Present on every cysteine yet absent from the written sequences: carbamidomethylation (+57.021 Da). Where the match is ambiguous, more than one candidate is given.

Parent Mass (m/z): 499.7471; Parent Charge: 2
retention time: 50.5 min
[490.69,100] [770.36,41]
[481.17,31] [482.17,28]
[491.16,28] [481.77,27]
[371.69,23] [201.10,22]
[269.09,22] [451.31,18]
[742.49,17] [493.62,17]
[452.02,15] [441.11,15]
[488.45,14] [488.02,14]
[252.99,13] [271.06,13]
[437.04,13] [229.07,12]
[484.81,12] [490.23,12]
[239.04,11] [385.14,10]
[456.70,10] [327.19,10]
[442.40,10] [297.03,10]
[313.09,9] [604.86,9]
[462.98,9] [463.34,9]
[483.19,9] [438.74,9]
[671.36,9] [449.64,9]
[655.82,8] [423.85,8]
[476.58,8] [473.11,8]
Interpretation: WALHPCSK
Confidence: tentative, 55%
Alternative assignments: other - tentative, 45%
Peak labels:
y(4)-H2O: 473.11
b(4)-H2O: 490.23
p-H2O++: 490.69

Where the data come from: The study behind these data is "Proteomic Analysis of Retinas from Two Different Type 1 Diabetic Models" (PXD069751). The specimen is from Mus musculus. Sample conditions: material: retina. Digestion of the proteins employed trypsin. MS2 spectra: CID, acquired on Orbitrap Eclipse. Fragment m/z values are accurate only to about 0.5.